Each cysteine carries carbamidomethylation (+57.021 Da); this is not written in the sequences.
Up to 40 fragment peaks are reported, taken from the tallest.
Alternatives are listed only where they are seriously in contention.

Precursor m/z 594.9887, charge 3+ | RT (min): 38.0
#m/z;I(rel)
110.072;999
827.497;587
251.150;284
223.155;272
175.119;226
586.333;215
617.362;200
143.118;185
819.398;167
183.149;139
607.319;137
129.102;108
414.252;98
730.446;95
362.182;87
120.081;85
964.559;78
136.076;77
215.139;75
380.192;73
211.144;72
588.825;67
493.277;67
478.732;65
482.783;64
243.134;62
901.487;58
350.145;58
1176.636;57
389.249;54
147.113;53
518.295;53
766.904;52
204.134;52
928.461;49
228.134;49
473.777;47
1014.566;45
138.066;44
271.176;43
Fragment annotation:
175.119	y1 +R
389.249	y3 +TL
518.295	y4 +E
617.362	y5 +V
730.446	y6 +I
827.497	y7 +P
414.252	y7^2+
964.559	y8 +H
482.783	y8^2+
1176.636	y10 +PD
588.825	y10^2+
766.904	y13^2+ +EIN
251.150	b2 +HL
380.192	b3 +E
493.277	b4 +I
607.319	b5 +N
819.398	b7 +PD
478.732	b8^2+ +H
271.176	y2-NH3
473.777	y8-H2O^2+
362.182	b3-H2O
223.155	a2
183.149	internal-PI-CO
211.144	internal-PI
215.139	internal-TL
228.134	internal-IN
243.134	internal-LE
350.145	internal-PDH
110.072	imm(H)
Leading candidate: HLEINPDHPIVETLR
Estimated probability: 99%
Modified residues: none; Bond coverage: 11 of 14; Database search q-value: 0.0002

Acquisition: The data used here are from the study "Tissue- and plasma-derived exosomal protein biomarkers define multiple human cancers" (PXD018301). Species in the dataset: Homo sapiens and Mus musculus. Experimental condition: strain: 4T1 (breast cancer cell line); material: exosomes from cell culture supernatant; extract: sequential ultracentrifugation, tryptic digest. Protease used: trypsin. The method of fragmentation was HCD.